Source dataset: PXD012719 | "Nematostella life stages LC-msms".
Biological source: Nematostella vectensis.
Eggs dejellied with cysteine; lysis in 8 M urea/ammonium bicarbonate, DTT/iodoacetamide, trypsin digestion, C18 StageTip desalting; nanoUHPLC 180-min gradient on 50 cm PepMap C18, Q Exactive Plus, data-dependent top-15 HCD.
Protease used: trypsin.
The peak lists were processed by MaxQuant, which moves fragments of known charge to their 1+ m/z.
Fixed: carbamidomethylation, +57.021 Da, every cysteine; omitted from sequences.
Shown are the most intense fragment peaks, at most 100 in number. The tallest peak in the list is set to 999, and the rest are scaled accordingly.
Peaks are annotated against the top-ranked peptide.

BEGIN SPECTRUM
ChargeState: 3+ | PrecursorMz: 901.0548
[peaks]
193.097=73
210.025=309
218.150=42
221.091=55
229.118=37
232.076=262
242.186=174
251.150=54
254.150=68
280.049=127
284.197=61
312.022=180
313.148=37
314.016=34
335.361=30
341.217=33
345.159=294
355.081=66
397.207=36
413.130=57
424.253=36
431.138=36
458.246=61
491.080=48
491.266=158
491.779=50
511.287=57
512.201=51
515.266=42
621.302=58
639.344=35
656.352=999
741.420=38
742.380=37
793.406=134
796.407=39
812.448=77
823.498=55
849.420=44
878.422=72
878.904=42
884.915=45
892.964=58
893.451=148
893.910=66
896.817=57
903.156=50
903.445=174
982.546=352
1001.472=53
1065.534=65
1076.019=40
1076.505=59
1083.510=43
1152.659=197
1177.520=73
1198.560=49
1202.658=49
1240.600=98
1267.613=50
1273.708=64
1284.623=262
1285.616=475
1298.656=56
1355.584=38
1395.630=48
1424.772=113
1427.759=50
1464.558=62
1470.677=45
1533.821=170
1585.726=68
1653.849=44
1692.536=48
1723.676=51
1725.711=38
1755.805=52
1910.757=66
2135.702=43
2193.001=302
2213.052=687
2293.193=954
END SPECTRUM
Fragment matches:
656.352	y5
793.406	y6
193.097	a2
458.246	y3
221.091	b2
397.207	y6++
Proposed peptide: GYECPEERDYYPYWHPTPWR 0.60 or another sequence or form 0.40